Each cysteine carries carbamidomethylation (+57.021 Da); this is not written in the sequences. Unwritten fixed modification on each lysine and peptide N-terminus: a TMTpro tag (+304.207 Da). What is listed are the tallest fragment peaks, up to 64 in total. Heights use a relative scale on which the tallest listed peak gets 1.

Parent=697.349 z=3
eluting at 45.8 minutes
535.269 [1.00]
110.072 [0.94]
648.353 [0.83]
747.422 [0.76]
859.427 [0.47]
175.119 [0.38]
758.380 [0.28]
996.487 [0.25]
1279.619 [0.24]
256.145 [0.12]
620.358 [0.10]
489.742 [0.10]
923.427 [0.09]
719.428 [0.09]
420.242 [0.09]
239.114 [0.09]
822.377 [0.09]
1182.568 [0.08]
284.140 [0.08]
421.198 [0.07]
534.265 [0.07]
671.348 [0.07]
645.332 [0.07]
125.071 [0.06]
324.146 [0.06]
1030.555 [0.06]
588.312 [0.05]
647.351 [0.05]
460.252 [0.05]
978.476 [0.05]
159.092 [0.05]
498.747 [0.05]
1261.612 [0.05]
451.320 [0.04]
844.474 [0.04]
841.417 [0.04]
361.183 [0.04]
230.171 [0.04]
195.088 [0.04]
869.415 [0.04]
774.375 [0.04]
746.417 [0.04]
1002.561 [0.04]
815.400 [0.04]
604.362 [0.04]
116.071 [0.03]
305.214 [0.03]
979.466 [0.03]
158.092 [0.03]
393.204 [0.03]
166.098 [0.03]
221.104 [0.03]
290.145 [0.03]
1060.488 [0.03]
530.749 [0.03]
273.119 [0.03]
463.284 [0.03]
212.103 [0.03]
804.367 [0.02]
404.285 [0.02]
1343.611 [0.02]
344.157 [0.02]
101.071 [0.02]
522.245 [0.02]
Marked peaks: imm(Q) (101.071), imm(H) (110.072), y1-NH3 (158.092), imm(W) (159.092), y1 (175.119), internal HT-H2O (221.104), internal HT (239.114), internal PW-CO (256.145), y2-NH3 (273.119), internal PW (284.140), y2 (290.145), whole tag (305.214), internal WH (324.146), y3-NH3 (344.157), y3 (361.183), b1 (420.242), internal PWH (421.198), y4 (460.252), y9-CH4SO++ (498.747), internal PWHT (522.245), y9++ (530.749), b2 (535.269), y5 (588.312), a3 (620.358), b3 (648.353), y6-CH4SO (671.348), a4 (719.428), b4 (747.422), y7-CH4SO (758.380), y7-H2O (804.367), y7 (822.377), b5 (844.474), y8-CH4SO (859.427), y8 (923.427), y9-CH4SO (996.487), a6 (1002.561), b6 (1030.555), y9 (1060.488), y10-CH4SO (1182.568), y11-CH4SO (1279.619), y11 (1343.611)
Ranked matches:
* DDIVPWHTSM[+15.9949]QVADR, probability 0.99
PTMs: oxidation on M10
Chemical formula: C84[13C]7H141N23[15N]2O29S
Monoisotopic mass: 2089.0223 Da
Share of listed intensity explained: 87%
Bonds covered: 13 of 14
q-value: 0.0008
Protein match: Palmitoyl-protein thioesterase ABHD10, mitochondrial (ABHD10, Q9NUJ1)
Position in protein: 249-263
Protein's organism: Homo sapiens

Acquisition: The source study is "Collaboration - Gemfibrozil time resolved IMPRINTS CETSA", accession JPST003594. The sample derives from Homo sapiens. The sample: strain: PC3; fraction: 7. Digestion enzyme: trypsin. MS instrument: Q Exactive | fragmentation: HCD.